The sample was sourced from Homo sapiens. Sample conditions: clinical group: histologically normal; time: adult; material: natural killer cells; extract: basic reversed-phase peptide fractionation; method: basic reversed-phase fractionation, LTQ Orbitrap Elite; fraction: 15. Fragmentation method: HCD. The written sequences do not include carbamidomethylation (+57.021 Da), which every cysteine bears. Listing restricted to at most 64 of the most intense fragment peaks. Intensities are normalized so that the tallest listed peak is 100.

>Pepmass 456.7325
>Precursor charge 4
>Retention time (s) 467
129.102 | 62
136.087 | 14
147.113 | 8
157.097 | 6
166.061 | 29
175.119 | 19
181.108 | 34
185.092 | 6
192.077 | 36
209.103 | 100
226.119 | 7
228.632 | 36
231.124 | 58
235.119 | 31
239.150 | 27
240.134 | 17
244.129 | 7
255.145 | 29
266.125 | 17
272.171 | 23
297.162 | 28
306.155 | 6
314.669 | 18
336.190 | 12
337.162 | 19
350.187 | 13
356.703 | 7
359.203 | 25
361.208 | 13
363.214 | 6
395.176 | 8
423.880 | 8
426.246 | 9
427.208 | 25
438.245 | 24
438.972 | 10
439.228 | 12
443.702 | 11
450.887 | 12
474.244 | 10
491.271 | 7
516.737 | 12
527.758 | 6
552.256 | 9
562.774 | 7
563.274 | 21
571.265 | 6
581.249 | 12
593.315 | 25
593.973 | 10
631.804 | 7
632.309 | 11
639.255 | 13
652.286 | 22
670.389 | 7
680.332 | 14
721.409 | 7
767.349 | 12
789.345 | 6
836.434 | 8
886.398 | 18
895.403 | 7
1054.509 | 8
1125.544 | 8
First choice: AHQKPHASMDKHPSPR 99%
Modifications: none; Cleavages seen: 14 of 15; Protein match: Death-associated protein 1 (DAP, P51397); Protein positions: 78-93; Organism: Homo sapiens
Fragment ions: 175.12 -> y1+, 272.17 -> y2+, 359.20 -> y3+, 228.63 -> y4++, 593.32 -> y5+, 297.16 -> y5++, 721.41 -> y6+, 361.21 -> y6++, 836.43 -> y7+, 1054.51 -> y9+, 527.76 -> y9++, 1125.54 -> y10+, 563.27 -> y10++, 631.80 -> y11++, 680.33 -> y12++, 438.97 -> y15++++, 209.10 -> b2+, 337.16 -> b3+, 350.19 -> b6++, 552.26 -> b10++, 255.15 -> y2-NH3+, 438.25 -> y4-H2O+, 439.23 -> y4-NH3+, 181.11 -> a2+, 157.10 -> internal PS-CO, 185.09 -> internal PS, 235.12 -> internal PH, 244.13 -> internal DK, 266.13 -> internal HQ, 306.16 -> internal PHA, 363.21 -> internal KPH, 491.27 -> internal HQKP, 639.26 -> internal PHASMD, 632.31 -> y11++ 13C